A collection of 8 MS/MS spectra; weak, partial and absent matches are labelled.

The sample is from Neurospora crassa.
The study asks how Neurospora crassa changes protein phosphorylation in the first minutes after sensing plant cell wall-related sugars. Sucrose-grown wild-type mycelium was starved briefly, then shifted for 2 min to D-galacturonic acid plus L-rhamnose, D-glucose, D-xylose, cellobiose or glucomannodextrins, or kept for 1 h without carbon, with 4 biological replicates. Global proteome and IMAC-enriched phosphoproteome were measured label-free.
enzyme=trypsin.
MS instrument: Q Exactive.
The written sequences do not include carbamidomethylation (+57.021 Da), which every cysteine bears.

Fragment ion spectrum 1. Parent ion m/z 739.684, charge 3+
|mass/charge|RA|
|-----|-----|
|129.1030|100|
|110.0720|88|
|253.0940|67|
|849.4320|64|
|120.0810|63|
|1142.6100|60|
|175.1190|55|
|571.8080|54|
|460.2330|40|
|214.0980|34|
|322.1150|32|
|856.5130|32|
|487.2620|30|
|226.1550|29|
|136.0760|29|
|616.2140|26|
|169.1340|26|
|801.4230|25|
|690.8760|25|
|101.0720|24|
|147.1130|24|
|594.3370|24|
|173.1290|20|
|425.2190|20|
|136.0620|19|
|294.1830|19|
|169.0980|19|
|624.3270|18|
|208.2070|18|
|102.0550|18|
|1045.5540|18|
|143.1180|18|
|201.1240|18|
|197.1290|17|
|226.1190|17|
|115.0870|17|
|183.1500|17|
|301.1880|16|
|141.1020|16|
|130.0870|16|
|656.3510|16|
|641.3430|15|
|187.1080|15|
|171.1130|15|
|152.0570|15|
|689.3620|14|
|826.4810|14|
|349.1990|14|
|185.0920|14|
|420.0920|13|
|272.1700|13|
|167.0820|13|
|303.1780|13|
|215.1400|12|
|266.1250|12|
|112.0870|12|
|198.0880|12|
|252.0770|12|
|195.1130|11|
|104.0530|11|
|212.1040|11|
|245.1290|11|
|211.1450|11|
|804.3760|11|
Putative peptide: DHS(+79.97)PVPPHQPPVPQHPQSR
Confidence: 99%
Modifications: phosphorylation on S3 | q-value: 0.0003 | Protein match: C2 domain-containing protein (NCU09847, V5INI3) | Precursor neutral mass: 2216.030 Da | Stretches of unproven order: D1-H2, P4-V5, P6-Q9, P11-V12, P13-Q14, P16-S18
Interpreted peaks:
| m/z | ion |
|---|---|
| 101.0720 | immonium Q |
| 110.0720 | immonium H |
| 112.0870 | immonium R-NH3 |
| 175.1190 | y1 |
| 253.0940 | b2 |
| 294.1830 | int. PVP |
| 322.1150 | b3-H3PO4 |
| 420.0920 | b3 |
| 425.2190 | y7++ |
| 460.2330 | int. PPHQ |
| 487.2620 | y4 |
| 571.8080 | y10++ |
| 616.2140 | b5 |
| 624.3270 | y5 |
| 656.3510 | int. PVPPHQ |
| 801.4230 | y14++ |
| 849.4320 | y7 |
| 1045.5540 | y9 |
| 1142.6100 | y10 |

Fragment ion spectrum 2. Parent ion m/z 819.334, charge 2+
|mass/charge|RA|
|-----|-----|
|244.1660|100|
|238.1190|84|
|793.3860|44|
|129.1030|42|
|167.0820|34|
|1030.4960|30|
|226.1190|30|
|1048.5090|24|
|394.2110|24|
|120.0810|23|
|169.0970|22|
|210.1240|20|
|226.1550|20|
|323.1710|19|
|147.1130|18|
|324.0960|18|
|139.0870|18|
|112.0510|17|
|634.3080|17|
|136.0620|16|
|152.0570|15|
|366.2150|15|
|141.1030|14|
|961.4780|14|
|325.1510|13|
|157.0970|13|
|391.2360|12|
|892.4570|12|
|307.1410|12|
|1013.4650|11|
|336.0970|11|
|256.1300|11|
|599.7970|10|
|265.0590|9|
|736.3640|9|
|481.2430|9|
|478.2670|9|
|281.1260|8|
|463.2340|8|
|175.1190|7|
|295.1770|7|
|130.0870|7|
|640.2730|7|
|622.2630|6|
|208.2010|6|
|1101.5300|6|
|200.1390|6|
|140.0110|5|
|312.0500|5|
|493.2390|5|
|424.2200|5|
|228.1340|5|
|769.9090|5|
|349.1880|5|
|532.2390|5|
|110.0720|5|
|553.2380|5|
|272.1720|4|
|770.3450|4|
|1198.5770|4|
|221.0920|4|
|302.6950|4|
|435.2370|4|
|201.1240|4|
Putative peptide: GVS(+79.97)PASS(+79.97)VGGSNSFPK
Confidence: 95%
Modifications: phosphorylation on S3 and phosphorylation on S7 | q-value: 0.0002 | Protein match: Tetratricopeptide repeat protein 1 (NCU00095, Q7RYN3) | Precursor neutral mass: 1636.653 Da | Stretches of unproven order: G1-V2, P4-S7, G10-N12
Interpreted peaks:
| m/z | ion |
|---|---|
| 120.0810 | immonium F |
| 129.1030 | a2 |
| 130.0870 | y1-NH3 |
| 139.0870 | b2-H2O |
| 141.1030 | int. PA-CO |
| 147.1130 | y1 |
| 157.0970 | b2 |
| 169.0970 | int. PA |
| 226.1190 | b3-H3PO4 |
| 226.1550 | y2-H2O |
| 238.1190 | int. PAS-H2O |
| 244.1660 | y2 |
| 256.1300 | int. PAS |
| 265.0590 | int. S(+79.97)P |
| 323.1710 | b4-H3PO4 |
| 324.0960 | b3 |
| 336.0970 | int. S(+79.97)PA |
| 391.2360 | y3 |
| 394.2110 | b5-H3PO4 |
| 478.2670 | y4 |
| 481.2430 | b6-H3PO4 |
| 736.3640 | y7 |
| 770.3450 | p-H3PO4++ |
| 793.3860 | y8 |
| 892.4570 | y9 |
| 961.4780 | y10-H3PO4 |
| 1048.5090 | y11-H3PO4 |

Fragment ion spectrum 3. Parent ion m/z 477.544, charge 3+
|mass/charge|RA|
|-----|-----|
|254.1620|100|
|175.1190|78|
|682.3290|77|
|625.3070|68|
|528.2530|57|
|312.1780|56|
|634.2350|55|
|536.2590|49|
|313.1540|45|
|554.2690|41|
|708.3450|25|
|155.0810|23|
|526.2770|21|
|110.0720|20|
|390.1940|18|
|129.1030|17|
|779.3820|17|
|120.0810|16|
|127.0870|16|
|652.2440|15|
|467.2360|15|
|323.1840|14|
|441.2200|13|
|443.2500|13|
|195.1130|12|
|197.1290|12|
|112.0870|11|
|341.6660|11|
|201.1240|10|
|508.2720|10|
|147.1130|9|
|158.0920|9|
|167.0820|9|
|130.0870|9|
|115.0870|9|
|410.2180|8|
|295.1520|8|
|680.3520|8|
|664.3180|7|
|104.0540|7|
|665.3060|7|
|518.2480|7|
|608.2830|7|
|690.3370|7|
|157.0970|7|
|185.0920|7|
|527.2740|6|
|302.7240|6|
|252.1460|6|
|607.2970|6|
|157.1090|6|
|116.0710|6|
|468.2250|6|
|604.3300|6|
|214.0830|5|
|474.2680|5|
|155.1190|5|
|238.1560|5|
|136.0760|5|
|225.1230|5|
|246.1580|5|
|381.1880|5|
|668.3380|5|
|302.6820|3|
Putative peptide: RPS(+79.97)SGSPGPSEHR
Confidence: 65%
Lower-ranked matches: RPSS(+79.97)GSPGPSEHR (30%)
The fragments leave the site open.
Protein match: Pyridoxamine 5'-phosphate oxidase N-terminal domain-containing protein (NCU00590, Q7SI61) | Precursor neutral mass: 1429.610 Da
Interpreted peaks (first sequence):
| m/z | ion |
|---|---|
| 110.0720 | immonium H |
| 112.0870 | immonium R-NH3 |
| 127.0870 | int. PG-CO |
| 155.0810 | int. PG |
| 157.0970 | int. SP-CO |
| 157.1090 | y1-H2O |
| 158.0920 | y1-NH3 |
| 167.0820 | int. SP-H2O |
| 175.1190 | y1 |
| 185.0920 | int. SP |
| 254.1620 | b2 |
| 295.1520 | y2-NH3 |
| 312.1780 | y2 |
| 313.1540 | y5++ |
| 323.1840 | b3-H3PO4 |
| 341.6660 | y6++ |
| 381.1880 | y7-H2O++ |
| 390.1940 | y7++ |
| 410.2180 | b4-H3PO4 |
| 441.2200 | y3 |
| 467.2360 | b5-H3PO4 |
| 528.2530 | y4 |
| 554.2690 | b6-H3PO4 |
| 607.2970 | y5-H2O |
| 608.2830 | y5-NH3 |
| 625.3070 | y5 |
| 634.2350 | b6-H2O |
| 652.2440 | b6 |
| 664.3180 | y6-H2O |
| 665.3060 | y6-NH3 |
| 682.3290 | y6 |
| 708.3450 | b8-H3PO4 |
| 779.3820 | y7 |

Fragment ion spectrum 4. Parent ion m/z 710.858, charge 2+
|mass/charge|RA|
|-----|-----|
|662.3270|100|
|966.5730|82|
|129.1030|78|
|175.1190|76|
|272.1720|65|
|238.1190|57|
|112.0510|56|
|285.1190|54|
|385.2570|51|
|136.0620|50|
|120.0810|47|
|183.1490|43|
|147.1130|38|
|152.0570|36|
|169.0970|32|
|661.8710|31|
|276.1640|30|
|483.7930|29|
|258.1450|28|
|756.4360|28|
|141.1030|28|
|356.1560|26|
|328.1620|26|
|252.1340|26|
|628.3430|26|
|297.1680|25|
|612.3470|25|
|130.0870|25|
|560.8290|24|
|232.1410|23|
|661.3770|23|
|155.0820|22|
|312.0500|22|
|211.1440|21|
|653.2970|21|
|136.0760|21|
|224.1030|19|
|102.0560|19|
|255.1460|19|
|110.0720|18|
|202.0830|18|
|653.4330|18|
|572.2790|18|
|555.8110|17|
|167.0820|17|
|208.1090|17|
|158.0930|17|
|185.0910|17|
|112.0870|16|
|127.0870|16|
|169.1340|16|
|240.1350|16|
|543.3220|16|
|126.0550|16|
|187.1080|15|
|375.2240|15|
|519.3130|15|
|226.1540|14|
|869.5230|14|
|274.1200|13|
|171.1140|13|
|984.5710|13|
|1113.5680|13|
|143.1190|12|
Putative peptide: SNT(+79.97)APIKQDIPR as its M+1 isotope
Confidence: 90%
Modifications: phosphorylation on T3 | Precursor neutral mass: 1419.701 Da (M+1 peak) | Stretches of unproven order: S1-N2, Q8-D9
Interpreted peaks:
| m/z | ion |
|---|---|
| 112.0870 | immonium R-NH3 |
| 158.0930 | y1-NH3 |
| 175.1190 | y1 |
| 202.0830 | b2 |
| 255.1460 | y2-NH3 |
| 272.1720 | y2 |
| 285.1190 | b3-H3PO4 |
| 356.1560 | b4-H3PO4 |
| 385.2570 | y3 |
| 483.7930 | y8++ |
| 519.3130 | y9++ |
| 560.8290 | y10-H3PO4++ |
| 628.3430 | y5 |
| 661.3770 | p-H3PO4++ |
| 756.4360 | y6 |
| 869.5230 | y7 |
| 966.5730 | y8 |

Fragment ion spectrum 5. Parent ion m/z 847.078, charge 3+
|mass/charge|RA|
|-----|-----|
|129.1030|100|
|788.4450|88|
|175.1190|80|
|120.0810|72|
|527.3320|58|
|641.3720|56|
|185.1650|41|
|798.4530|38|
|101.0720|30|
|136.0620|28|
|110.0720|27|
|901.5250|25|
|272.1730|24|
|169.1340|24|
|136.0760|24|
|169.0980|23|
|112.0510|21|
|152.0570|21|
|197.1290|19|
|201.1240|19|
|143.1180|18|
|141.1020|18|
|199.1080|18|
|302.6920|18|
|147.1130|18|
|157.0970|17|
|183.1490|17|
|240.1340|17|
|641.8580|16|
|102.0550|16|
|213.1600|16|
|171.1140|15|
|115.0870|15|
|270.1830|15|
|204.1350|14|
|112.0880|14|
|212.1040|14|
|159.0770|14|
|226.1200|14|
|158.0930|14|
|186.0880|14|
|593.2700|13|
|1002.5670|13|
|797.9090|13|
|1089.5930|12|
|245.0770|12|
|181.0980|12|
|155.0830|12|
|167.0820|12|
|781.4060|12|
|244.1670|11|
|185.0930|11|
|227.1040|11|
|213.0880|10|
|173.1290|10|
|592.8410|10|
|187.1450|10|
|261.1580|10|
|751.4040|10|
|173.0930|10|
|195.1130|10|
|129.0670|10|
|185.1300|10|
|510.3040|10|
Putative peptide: GVGTST(+79.97)PTLQQANDSTIFNPAAIR
Confidence: 45%
Lower-ranked matches: GVGTS(+79.97)TPTLQQANDSTIFNPAAIR (20%); GVGT(+79.97)STPTLQQANDSTIFNPAAIR (10%); GVGTSTPT(+79.97)LQQANDSTIFNPAAIR (10%); something else (15%)
The fragments leave the site open.
Protein match: PAN2-PAN3 deadenylation complex subunit pan3 (par-2, Q7SDP4) | Precursor neutral mass: 2538.212 Da
Interpreted peaks (first sequence):
| m/z | ion |
|---|---|
| 101.0720 | immonium Q |
| 112.0880 | immonium R-NH3 |
| 120.0810 | immonium F |
| 129.1030 | a2 |
| 157.0970 | b2 |
| 158.0930 | y1-NH3 |
| 175.1190 | y1 |
| 240.1340 | int. PAA |
| 510.3040 | y5-NH3 |
| 527.3320 | y5 |
| 641.3720 | y6 |
| 788.4450 | y7 |
| 901.5250 | y8 |
| 1002.5670 | y9 |
| 1089.5930 | y10 |

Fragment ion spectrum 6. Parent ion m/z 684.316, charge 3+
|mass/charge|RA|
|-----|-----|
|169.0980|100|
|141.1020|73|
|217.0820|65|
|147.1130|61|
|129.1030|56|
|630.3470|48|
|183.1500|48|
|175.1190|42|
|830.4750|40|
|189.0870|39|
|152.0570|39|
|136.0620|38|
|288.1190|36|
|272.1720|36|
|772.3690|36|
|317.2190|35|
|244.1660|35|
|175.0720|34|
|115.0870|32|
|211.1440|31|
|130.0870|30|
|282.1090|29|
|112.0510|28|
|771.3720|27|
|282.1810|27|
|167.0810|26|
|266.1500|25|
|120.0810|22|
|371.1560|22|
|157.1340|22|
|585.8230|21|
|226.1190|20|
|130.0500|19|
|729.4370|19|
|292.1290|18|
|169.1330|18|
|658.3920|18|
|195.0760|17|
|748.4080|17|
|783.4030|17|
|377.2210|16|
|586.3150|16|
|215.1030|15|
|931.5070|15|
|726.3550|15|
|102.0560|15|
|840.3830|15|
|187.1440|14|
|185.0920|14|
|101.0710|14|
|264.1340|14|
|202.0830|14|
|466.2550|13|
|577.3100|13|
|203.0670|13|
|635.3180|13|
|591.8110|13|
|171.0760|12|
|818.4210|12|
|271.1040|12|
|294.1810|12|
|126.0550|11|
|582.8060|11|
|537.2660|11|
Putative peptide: DSPALTADERPST(+79.97)PSEGLK
Confidence: 60%
Lower-ranked matches: DSPALTADERPS(+79.97)TPSEGLK (25%); DSPALT(+79.97)ADERPSTPSEGLK (5%)
The fragments leave the site open.
Protein match: Endosomal peripheral membrane protein (NCU05634, Q7S5S4) | Precursor neutral mass: 2049.926 Da
Interpreted peaks (first sequence):
| m/z | ion |
|---|---|
| 102.0560 | immonium E |
| 129.1030 | y1-H2O |
| 130.0870 | y1-NH3 |
| 147.1130 | y1 |
| 175.0720 | a2 |
| 203.0670 | b2 |
| 282.1090 | b3-H2O |
| 317.2190 | y3 |
| 371.1560 | b4 |
| 591.8110 | y11-H3PO4++ |
| 630.3470 | y6 |

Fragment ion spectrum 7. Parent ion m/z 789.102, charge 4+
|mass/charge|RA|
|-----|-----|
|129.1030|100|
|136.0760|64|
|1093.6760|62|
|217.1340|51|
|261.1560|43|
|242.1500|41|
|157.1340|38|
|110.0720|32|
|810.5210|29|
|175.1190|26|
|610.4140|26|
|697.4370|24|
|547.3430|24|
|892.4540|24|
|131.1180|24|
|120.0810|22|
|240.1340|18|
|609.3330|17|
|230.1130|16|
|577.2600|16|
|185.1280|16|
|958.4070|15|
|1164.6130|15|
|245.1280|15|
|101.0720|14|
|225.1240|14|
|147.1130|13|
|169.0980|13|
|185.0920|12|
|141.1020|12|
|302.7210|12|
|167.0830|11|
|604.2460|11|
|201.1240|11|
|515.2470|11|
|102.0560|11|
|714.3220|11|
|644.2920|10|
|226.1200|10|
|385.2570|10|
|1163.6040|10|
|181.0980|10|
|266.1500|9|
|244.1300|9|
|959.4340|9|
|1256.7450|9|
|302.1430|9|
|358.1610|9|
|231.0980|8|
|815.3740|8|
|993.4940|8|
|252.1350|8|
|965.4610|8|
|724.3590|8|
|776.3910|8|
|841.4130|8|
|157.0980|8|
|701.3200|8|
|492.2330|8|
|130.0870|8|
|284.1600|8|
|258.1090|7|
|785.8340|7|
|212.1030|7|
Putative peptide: KEEGAEGSTS(+79.97)PATEALKDITNETHNSDNK
Confidence: 55%
Lower-ranked matches: KEEGAEGS(+79.97)TSPATEALKDITNETHNSDNK (20%); KEEGAEGST(+79.97)SPATEALKDITNETHNSDNK (10%); something else (15%)
The fragments leave the site open.
Protein match: Grp1p (NCU07735, Q7S8Q6) | Precursor neutral mass: 3152.379 Da
Interpreted peaks (first sequence):
| m/z | ion |
|---|---|
| 102.0560 | immonium E |
| 110.0720 | immonium H |
| 129.1030 | y1-H2O |
| 130.0870 | y1-NH3 |
| 147.1130 | y1 |
| 185.0920 | b3-H2O++ |
| 240.1340 | b2-H2O |
| 244.1300 | y2-NH3 |
| 258.1090 | int. EGA |
| 261.1560 | y2 |
| 515.2470 | b5 |
| 577.2600 | y5 |
| 644.2920 | b6 |
| 701.3200 | b7 |
| 714.3220 | y6 |
| 815.3740 | y7 |
| 841.4130 | y15-H2O++ |
| 958.4070 | b10-H3PO4 |
| 965.4610 | y17++ |

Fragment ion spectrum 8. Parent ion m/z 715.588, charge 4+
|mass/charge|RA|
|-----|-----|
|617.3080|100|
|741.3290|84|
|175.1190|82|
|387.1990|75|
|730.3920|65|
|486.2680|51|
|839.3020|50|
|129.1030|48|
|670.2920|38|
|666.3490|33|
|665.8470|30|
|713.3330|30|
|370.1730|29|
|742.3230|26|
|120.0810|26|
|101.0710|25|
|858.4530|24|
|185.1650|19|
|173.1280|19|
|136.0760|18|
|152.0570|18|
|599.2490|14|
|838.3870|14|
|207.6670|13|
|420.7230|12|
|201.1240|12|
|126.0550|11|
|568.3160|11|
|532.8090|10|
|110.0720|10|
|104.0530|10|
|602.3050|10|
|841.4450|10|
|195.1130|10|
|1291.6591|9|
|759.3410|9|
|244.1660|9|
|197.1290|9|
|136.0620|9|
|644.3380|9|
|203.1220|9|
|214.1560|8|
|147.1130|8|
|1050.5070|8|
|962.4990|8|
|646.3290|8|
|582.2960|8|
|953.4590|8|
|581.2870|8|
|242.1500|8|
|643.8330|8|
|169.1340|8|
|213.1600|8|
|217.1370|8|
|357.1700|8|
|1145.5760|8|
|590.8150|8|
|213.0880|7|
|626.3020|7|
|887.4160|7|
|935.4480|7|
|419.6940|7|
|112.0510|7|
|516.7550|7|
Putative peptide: DSGRGGS(+79.97)AAPPPLKEGEDSLQIMVPDR
Confidence: 55%
Lower-ranked matches: DS(+79.97)GRGGSAAPPPLKEGEDSLQIMVPDR (45%)
The fragments leave the site open.
Protein match: Far upstream element-binding protein 2 (NCU09352, Q7S2N6) | Precursor neutral mass: 2858.323 Da
Interpreted peaks (first sequence):
| m/z | ion |
|---|---|
| 101.0710 | immonium Q |
| 104.0530 | immonium M |
| 169.1340 | int. VP-CO |
| 173.1280 | int. SL-CO |
| 175.1190 | y1 |
| 195.1130 | int. PP |
| 197.1290 | int. VP |
| 201.1240 | int. SL |
| 213.0880 | int. PD |
| 214.1560 | int. LQ-CO |
| 242.1500 | int. LQ |
| 370.1730 | y3-NH3 |
| 387.1990 | y3 |
| 419.6940 | b10-H3PO4++ |
| 420.7230 | y7-H2O++ |
| 486.2680 | y4 |
| 599.2490 | b7-H3PO4 |
| 617.3080 | y5 |
| 670.2920 | b8-H3PO4 |
| 730.3920 | y6 |
| 741.3290 | b9-H3PO4 |
| 838.3870 | b10-H3PO4 |
| 839.3020 | b9 |
| 858.4530 | y7 |
| 962.4990 | y17++ |
| 1145.5760 | b13-H3PO4 |